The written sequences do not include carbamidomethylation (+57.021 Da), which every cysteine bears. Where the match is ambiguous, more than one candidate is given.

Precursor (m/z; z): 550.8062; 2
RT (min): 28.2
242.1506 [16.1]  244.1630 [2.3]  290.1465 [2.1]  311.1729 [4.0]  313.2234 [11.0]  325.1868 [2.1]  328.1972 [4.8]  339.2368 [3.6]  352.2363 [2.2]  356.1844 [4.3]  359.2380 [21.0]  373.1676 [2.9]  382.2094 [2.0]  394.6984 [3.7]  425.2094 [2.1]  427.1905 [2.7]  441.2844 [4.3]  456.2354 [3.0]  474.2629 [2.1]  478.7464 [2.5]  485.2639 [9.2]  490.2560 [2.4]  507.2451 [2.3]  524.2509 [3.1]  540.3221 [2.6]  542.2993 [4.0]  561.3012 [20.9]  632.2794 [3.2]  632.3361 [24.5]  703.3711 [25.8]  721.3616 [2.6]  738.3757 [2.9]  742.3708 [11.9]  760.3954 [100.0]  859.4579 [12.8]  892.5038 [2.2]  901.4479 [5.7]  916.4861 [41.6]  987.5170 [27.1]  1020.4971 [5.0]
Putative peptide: IAGVGAASDALR, high
Modified residues: none; Calculated mass: 1099.5986 Da; Precursor error: -0.7 ppm; Share of listed intensity explained: 78%; Cleavages seen: 9 of 11; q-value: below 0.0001; From protein: MerR-family transcriptional regulator (CCNA_02822, A0A0H3CAT0); Location: 86-97; Species: Caulobacter vibrioides; Measured neutral mass: 1099.598 Da; Order not shown by the fragments: A10-R12
Peak assignments: 760.3954 is y8; 916.4861 is y10; 987.5170 is y11; 703.3711 is y7; 632.3361 is y6; 359.2380 is y3; 561.3012 is y5; 242.1506 is b3; 859.4579 is y9; 742.3708 is b9; 485.2639 is y11-H2O^2+; 542.2993 is precursor-NH3^2+; 540.3221 is b7; 474.2629 is y4

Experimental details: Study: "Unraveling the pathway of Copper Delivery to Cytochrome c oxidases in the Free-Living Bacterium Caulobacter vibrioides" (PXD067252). The sample was taken from Caulobacter vibrioides NA1000. Recorded for this sample: strain: NA1000; material: whole cells. The enzyme used for digestion was trypsin. Mass spectrometer used: timsTOF Pro.